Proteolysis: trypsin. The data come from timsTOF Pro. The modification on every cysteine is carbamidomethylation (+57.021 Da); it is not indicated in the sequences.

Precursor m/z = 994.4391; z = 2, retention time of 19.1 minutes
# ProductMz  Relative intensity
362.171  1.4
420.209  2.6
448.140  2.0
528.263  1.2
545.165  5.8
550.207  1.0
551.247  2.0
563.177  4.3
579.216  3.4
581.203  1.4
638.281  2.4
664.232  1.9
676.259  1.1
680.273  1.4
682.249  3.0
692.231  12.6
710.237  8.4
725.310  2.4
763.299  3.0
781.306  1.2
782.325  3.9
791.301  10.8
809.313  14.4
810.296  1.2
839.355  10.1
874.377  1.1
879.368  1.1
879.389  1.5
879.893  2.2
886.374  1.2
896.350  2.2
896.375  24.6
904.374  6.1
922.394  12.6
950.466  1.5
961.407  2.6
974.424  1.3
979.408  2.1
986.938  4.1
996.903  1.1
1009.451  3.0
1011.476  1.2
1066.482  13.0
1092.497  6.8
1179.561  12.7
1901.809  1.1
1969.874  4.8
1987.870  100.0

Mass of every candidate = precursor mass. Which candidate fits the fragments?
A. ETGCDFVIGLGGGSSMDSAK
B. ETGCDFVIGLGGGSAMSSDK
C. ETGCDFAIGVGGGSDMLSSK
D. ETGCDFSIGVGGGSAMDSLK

Option A: ETGCDFVIGLGGGSSMDSAK.

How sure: very strong, 99%
What each peak is: 362.171 [int DFV]; 420.209 [y4]; 545.165 [b5-H2O]; 551.247 [y5]; 563.177 [b5]; 638.281 [y6]; 682.249 [a6]; 692.231 [b6-H2O]; 710.237 [b6]; 725.310 [y7]; 782.325 [y8]; 791.301 [b7-H2O]; 809.313 [b7]; 839.355 [y9]; 879.389 [y18^2+]; 879.893 [y18^2+ isotope]; 896.375 [y10]; 904.374 [b8-H2O]; 922.394 [b8]; 961.407 [b9-H2O]; 979.408 [b9]; 1009.451 [y11]; 1066.482 [y12]; 1092.497 [b10]; 1179.561 [y13]; 1987.870 [prec]